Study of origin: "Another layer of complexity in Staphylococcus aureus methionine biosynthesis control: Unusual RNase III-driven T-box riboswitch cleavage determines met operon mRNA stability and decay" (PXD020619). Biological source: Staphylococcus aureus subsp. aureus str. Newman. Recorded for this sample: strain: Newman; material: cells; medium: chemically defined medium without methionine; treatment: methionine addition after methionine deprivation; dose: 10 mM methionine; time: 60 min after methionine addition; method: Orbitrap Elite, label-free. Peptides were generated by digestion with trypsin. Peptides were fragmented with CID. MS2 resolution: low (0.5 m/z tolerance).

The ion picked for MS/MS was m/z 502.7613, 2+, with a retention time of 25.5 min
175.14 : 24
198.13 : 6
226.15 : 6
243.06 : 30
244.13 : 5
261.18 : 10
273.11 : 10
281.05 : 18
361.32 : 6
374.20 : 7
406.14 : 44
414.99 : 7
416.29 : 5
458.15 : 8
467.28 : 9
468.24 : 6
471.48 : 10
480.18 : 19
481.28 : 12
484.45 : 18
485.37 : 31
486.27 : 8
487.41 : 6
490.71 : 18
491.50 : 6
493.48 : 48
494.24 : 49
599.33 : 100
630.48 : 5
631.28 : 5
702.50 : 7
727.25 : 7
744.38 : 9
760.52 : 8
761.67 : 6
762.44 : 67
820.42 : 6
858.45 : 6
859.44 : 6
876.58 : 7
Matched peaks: y2+ at 261.18, y3+ at 374.20, y5+ at 599.33, y6+ at 762.44, y7+ at 876.58, b2+ at 243.06, b3+ at 406.14, b5+ at 631.28, b6+ at 744.38, b2-NH3+ at 226.15, b6-NH3+ at 727.25, prec-H2O++ at 493.48
Best hit: (cam)-ANYPQLNK (70%)